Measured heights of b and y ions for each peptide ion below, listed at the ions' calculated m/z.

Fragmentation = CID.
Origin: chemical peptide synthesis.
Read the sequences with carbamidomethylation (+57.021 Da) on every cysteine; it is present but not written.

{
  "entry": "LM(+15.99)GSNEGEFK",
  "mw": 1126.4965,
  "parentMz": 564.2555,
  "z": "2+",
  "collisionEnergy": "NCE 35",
  "peak_list": {"261.127": [15, "b2"], "294.181": [14, "y2"], "305.148": [1, "y5 2+"], "318.148": [2, "b3"], "362.169": [1, "y6 2+"], "405.180": [2, "b4"], "405.685": [2, "y7 2+"], "423.224": [1, "y3"], "434.196": [1, "y8 2+"], "480.245": [10, "y4"], "507.713": [29, "y9 2+"], "519.223": [2, "b5"], "609.288": [4, "y5"], "648.266": [2, "b6"], "705.287": [1, "b7"], "723.331": [6, "y6"], "810.363": [6, "y7"], "834.330": [5, "b8"], "867.384": [100, "y8"], "981.398": [2, "b9"], "1014.420": [4, "y9"]}
}

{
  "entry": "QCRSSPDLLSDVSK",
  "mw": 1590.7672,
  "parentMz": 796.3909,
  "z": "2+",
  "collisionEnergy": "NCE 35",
  "peak_list": {"234.145": [7, "y2"], "289.096": [1, "b2"], "333.213": [37, "y3"], "381.224": [1, "y7 2+"], "416.174": [4, "b7 2+"], "445.198": [7, "b3"], "448.240": [12, "y4"], "472.716": [10, "b8 2+"], "487.264": [2, "y9 2+"], "529.258": [14, "b9 2+"], "530.780": [2, "y10 2+"], "532.230": [7, "b4"], "535.272": [44, "y5"], "572.774": [6, "b10 2+"], "574.296": [3, "y11 2+"], "619.262": [17, "b5"], "630.288": [30, "b11 2+"], "648.356": [23, "y6"], "652.346": [6, "y12 2+"], "679.822": [8, "b12 2+"], "716.314": [5, "b6"], "723.338": [32, "b13 2+"], "732.362": [18, "y13 2+"], "761.440": [100, "y7"], "831.341": [95, "b7"], "876.467": [3, "y8"], "944.425": [29, "b8"], "973.520": [25, "y9"], "1057.510": [42, "b9"], "1060.552": [8, "y10"], "1144.542": [10, "b10"], "1147.584": [12, "y11"], "1259.568": [66, "b11"], "1303.685": [5, "y12"], "1358.637": [34, "b12"], "1445.669": [11, "b13"], "1463.716": [4, "y13"]}
}

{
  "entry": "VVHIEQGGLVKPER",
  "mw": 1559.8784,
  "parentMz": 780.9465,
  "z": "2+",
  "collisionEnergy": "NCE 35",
  "peak_list": {"304.162": [1, "y2"], "336.203": [20, "b3"], "382.208": [1, "b7 2+"], "401.214": [31, "y3"], "428.256": [1, "y8 2+"], "449.287": [9, "b4"], "467.261": [1, "b9 2+"], "492.285": [1, "y9 2+"], "529.309": [23, "y4"], "556.807": [3, "y10 2+"], "578.330": [13, "b5"], "613.349": [6, "y11 2+"], "628.378": [9, "y5"], "629.369": [3, "b12 2+"], "681.878": [100, "y12 2+"], "693.891": [1, "b13 2+"], "706.388": [14, "b6"], "731.412": [12, "y13 2+"], "741.462": [3, "y6"], "763.410": [38, "b7"], "798.483": [8, "y7"], "820.431": [4, "b8"], "855.505": [24, "y8"], "933.515": [15, "b9"], "983.563": [28, "y9"], "1032.584": [34, "b10"], "1112.606": [52, "y10"], "1160.679": [13, "b11"], "1225.690": [22, "y11"], "1257.731": [1, "b12"], "1362.749": [2, "y12"], "1386.774": [9, "b13"]}
}

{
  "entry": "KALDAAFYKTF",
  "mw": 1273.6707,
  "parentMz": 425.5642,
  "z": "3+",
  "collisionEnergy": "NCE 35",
  "peak_list": {"157.115": [1, "b3 2+"], "166.086": [8, "y1"], "198.118": [1, "y3 2+"], "200.139": [1, "b2"], "250.147": [1, "b5 2+"], "267.134": [1, "y2"], "279.650": [12, "y4 2+"], "285.666": [27, "b6 2+"], "313.223": [1, "b3"], "353.184": [100, "y5 2+"], "359.200": [31, "b7 2+"], "388.703": [9, "y6 2+"], "395.229": [10, "y3"], "424.221": [1, "y7 2+"], "428.250": [1, "b4"], "440.732": [5, "b8 2+"], "499.287": [45, "b5"], "538.277": [1, "y9 2+"], "555.303": [15, "b10 2+"], "558.292": [69, "y4"], "570.325": [85, "b6"], "573.795": [1, "y10 2+"], "705.361": [49, "y5"], "717.393": [8, "b7"], "776.398": [1, "y6"], "880.456": [1, "b8"], "1008.551": [1, "b9"]}
}

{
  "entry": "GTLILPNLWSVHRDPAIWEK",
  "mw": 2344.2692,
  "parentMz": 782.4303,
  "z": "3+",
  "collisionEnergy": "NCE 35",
  "peak_list": {"231.621": [1, "y3 2+"], "272.160": [4, "b3"], "276.155": [1, "y2"], "288.163": [1, "y4 2+"], "372.208": [1, "y6 2+"], "385.245": [11, "b4"], "462.235": [2, "y3"], "498.329": [14, "b5"], "507.772": [2, "y8 2+"], "575.319": [2, "y4"], "576.301": [5, "y9 2+"], "595.381": [3, "b6"], "625.836": [3, "y10 2+"], "646.356": [4, "y5"], "666.377": [5, "b12 2+"], "669.352": [10, "y11 2+"], "709.424": [4, "b7"], "743.409": [8, "y6"], "744.428": [11, "b13 2+"], "762.391": [15, "y12 2+"], "801.941": [4, "b14 2+"], "818.933": [2, "y13 2+"], "822.508": [2, "b8"], "850.468": [1, "b15 2+"], "858.436": [2, "y7"], "875.955": [2, "y14 2+"], "942.528": [4, "b17 2+"], "981.023": [100, "y16 2+"], "1008.588": [3, "b9"], "1095.620": [5, "b10"], "1100.089": [2, "b19 2+"], "1144.631": [1, "y19 2+"], "1151.596": [1, "y9"], "1194.688": [1, "b11"], "1250.664": [1, "y10"], "1331.747": [1, "b12"], "1337.696": [1, "y11"]}
}

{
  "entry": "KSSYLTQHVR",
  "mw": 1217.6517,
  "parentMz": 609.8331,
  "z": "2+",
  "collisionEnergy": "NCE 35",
  "peak_list": {"175.119": [9, "y1"], "216.134": [2, "b2"], "274.187": [7, "y2"], "290.160": [3, "b5 2+"], "303.166": [6, "b3"], "320.680": [8, "y5 2+"], "377.222": [4, "y6 2+"], "411.246": [18, "y3"], "458.754": [6, "y7 2+"], "466.230": [5, "b4"], "473.243": [2, "b8 2+"], "502.270": [26, "y8 2+"], "522.777": [11, "b9 2+"], "539.305": [28, "y4"], "545.786": [100, "y9 2+"], "579.314": [89, "b5"], "640.353": [65, "y5"], "680.361": [10, "b6"], "753.437": [44, "y6"], "808.420": [7, "b7"], "916.500": [20, "y7"], "945.479": [5, "b8"], "1003.532": [31, "y8"], "1044.547": [27, "b9"], "1090.564": [47, "y9"]}
}

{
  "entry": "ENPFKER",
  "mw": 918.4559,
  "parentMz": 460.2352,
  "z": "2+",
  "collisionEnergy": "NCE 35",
  "peak_list": {"175.119": [37, "y1"], "244.093": [17, "b2"], "290.166": [1, "y4 2+"], "304.162": [15, "y2"], "308.658": [1, "b5 2+"], "338.692": [91, "y5 2+"], "341.146": [1, "b3"], "373.179": [5, "b6 2+"], "395.714": [57, "y6 2+"], "432.257": [23, "y3"], "488.214": [2, "b4"], "579.325": [9, "y4"], "616.309": [3, "b5"], "676.378": [100, "y5"], "745.352": [21, "b6"], "790.421": [2, "y6"]}
}